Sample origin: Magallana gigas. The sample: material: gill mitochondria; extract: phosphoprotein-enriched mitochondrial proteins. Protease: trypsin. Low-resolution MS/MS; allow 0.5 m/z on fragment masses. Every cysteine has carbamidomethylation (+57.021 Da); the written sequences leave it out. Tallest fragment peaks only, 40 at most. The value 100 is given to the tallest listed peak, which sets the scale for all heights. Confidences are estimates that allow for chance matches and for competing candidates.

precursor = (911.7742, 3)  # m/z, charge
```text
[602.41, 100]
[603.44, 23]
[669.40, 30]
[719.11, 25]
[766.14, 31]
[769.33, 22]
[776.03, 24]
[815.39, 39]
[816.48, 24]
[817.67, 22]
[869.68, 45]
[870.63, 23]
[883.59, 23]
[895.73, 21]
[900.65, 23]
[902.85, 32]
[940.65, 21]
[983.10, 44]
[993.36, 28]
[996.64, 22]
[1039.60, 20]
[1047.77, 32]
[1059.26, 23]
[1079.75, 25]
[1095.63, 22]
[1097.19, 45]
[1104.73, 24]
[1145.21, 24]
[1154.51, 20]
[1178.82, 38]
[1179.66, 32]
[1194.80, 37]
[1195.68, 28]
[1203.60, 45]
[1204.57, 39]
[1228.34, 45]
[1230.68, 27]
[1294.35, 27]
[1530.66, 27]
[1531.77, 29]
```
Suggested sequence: MFVYDLNINKYEPLCEQMVAQK
Estimated confidence: secure, 99%
Also possible: none found
PTMs: only the fixed ones
Molecular formula: C122H189N29O36S3
Calculated mass: 2732.3012 Da
Intensity explained: 58%
Stretches of unproven order: M1-F2, N9-E12, P13-L14, C15-Q17, A20-Q21
Fragment annotation: y_10++ = 602.41, b_12++ = 766.14, b_6 = 769.33, y_14++ = 869.68, b_7 = 883.59, y_16++ = 983.10, y_8 = 993.36, b_8 = 996.64, y_17++ = 1039.60, b_17++ = 1079.75, y_18++ = 1097.19, b_18++ = 1145.21, y_19++ = 1178.82, b_19++ = 1194.80, y_10 = 1203.60, y_10 isotope = 1204.57, y_20++ = 1228.34, b_21++ = 1294.35, b_12 = 1530.66, b_12 isotope = 1531.77